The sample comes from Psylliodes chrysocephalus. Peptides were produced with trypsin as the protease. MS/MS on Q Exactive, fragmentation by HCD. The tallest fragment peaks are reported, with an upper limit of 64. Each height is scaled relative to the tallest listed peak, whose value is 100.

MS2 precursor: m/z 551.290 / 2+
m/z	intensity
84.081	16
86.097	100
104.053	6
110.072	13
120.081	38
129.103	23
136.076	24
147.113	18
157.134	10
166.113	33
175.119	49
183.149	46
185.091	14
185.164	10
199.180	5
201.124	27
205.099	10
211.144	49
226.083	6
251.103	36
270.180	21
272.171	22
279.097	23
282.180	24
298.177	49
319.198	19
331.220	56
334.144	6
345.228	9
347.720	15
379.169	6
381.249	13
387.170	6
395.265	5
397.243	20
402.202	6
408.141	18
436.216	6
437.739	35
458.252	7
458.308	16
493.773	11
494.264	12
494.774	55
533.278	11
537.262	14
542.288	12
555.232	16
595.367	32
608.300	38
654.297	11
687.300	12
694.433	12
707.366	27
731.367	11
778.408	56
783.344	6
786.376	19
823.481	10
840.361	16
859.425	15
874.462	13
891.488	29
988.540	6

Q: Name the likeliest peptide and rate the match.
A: DYEVHIVAR (prob. 99%)

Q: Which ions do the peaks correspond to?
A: imm L/I at 86.10, imm H at 110.07, imm Y at 136.08, y1 at 175.12, a2 at 251.10, b2 at 279.10, y3 at 345.23, y6 2+ at 347.72, b3 at 408.14, y4 at 458.31, y8 2+ at 493.77, y5 at 595.37, y6 at 694.43, y7 at 823.48
Apparently also in the isolation window: IPIAVATSSSR (2+, m/z 551.32): b2 at 211.14, b4 at 395.27, y4 at 436.22, y5 at 537.26, y6 at 608.30, y7 at 707.37, y8 at 778.41, y9 at 891.49, y10 at 988.54